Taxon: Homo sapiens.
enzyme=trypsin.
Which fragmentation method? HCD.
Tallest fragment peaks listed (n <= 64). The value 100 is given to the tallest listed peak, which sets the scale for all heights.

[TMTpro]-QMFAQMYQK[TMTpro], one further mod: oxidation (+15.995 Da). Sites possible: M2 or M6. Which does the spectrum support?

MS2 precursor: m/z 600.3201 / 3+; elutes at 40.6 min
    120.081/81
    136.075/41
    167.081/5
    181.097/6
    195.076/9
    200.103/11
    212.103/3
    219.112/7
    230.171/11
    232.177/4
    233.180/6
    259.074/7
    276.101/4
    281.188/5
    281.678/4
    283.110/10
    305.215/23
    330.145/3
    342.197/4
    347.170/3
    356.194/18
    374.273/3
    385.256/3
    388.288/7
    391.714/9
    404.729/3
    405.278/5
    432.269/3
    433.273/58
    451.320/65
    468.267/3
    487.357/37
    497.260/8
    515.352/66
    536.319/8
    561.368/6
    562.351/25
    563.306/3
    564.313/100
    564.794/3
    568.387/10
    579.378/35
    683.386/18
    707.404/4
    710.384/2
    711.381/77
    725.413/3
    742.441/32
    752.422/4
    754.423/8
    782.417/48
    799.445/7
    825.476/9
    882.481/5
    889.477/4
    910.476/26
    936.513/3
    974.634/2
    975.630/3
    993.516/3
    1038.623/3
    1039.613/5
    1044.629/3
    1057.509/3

site: M6 | peptide: [TMTpro]-QMFAQM[Oxidation]YQK[TMTpro]. The fragment evidence, b2+ at 564.313, b3+ at 711.381 and b4+ at 782.417, agrees with M6 but not with M2.

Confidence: secure, 99%
Explained peaks: imm. F (120.081); imm. Y (136.075); int(AQ) (200.103); int(FA) (219.112); int(QM[Oxidation]) (276.101); y2-NH3++ (281.678); intact tag (305.215); int(FAQ) (347.170); a1+ (405.278); b1+ (433.273); y1+ (451.320); a2+ (536.319); y2-H2O+ (561.368); y2-NH3+ (562.351); b2+ (564.313); y2+ (579.378); a3+ (683.386); b3+ (711.381); y3-NH3+ (725.413); y3+ (742.441); a4+ (754.423); b4+ (782.417); y4-CH4SO+ (825.476); a5+ (882.481); y4+ (889.477); b5+ (910.476); b6-CH4SO+ (993.516); b6+ (1057.509)